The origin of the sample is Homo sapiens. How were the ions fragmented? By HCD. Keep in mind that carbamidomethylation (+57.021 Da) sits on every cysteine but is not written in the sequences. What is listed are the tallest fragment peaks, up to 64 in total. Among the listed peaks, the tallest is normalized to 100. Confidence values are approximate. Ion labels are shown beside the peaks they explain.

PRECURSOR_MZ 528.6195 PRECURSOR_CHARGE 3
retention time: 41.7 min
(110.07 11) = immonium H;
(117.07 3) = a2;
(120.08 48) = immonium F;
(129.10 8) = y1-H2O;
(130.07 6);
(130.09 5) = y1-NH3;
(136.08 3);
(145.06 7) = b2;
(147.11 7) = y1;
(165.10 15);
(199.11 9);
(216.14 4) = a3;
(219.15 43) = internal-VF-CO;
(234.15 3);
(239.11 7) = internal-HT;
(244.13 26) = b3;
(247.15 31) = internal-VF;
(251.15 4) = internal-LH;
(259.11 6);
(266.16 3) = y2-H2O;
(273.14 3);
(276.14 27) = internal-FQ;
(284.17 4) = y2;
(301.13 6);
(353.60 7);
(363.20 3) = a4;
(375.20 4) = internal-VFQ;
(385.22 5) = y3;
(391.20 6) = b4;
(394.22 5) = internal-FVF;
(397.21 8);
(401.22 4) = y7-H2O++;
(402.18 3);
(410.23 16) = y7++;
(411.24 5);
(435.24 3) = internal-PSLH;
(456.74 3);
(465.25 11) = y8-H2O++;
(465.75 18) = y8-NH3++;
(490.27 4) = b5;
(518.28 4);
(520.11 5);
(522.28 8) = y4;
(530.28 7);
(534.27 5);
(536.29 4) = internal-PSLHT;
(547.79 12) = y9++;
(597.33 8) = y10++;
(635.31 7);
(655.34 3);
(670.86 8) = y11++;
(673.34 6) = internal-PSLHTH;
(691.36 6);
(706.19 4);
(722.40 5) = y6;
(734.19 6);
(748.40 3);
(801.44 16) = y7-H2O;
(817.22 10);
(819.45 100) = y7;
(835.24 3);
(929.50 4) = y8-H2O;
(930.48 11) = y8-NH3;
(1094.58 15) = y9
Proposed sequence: SGVFVFQPSLHTHK
Confidence: firm
Also possible: none close
Mods: none; Molecular formula: C74H110N20O19; Calculated monoisotopic mass: 1582.8256 Da; Error: +7.0 ppm; Share of listed intensity explained: 78%; Bond coverage: 10 of 13; From protein: Glycogenin-2 (GYG2, O15488); Species: Homo sapiens; Observed mass: 1582.837 Da; Stretches of unproven order: S1-G2, F6-Q7, S9-L10